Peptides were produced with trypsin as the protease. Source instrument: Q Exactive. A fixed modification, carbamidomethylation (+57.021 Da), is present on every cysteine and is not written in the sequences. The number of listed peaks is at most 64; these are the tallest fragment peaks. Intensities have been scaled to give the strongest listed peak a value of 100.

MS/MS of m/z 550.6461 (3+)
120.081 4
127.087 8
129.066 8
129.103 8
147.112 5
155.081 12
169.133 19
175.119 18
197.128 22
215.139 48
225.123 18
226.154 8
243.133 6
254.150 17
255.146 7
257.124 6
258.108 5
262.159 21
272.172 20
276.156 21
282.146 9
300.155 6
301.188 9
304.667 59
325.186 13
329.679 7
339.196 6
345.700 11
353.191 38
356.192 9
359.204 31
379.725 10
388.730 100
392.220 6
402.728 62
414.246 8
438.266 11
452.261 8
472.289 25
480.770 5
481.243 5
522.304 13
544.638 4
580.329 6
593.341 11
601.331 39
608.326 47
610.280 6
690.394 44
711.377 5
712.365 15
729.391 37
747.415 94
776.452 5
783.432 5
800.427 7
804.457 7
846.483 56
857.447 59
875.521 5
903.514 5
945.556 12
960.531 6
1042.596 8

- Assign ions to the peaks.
  747.415 is y7, 402.728 is b8^2, 304.667 is b6^2, 846.483 is y8, 608.326 is b6, 690.394 is y6, 353.191 is b7^2, 197.128 is int. PV, 276.156 is b5^2, 169.133 is int. PV-CO, 175.119 is y1, 254.150 is int. GPV, 522.304 is y4, 325.186 is int. VGPA, 155.081 is int. GP, 945.556 is y9, 345.700 is y6^2, 593.341 is y5, 414.246 is b4, 127.087 is b2-NH3^2, 1042.596 is y10, 452.261 is b9^2, 580.329 is a6, 960.531 is b10, 903.514 is b9, 480.770 is b10^2, 875.521 is a9, 544.638 is p-H2O^3, 120.081 is immonium F

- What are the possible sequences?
  RLSGHGPVVGPAFTVR
Confidence: firm
Probable second peptide in the scan: ELGAQELSPR (2+, m/z 550.29): 243.133 is b2, 272.172 is y2, 300.155 is b3, 359.204 is y3, 472.289 is y4, 601.331 is y5, 729.391 is y6, 800.427 is y7, 857.447 is y8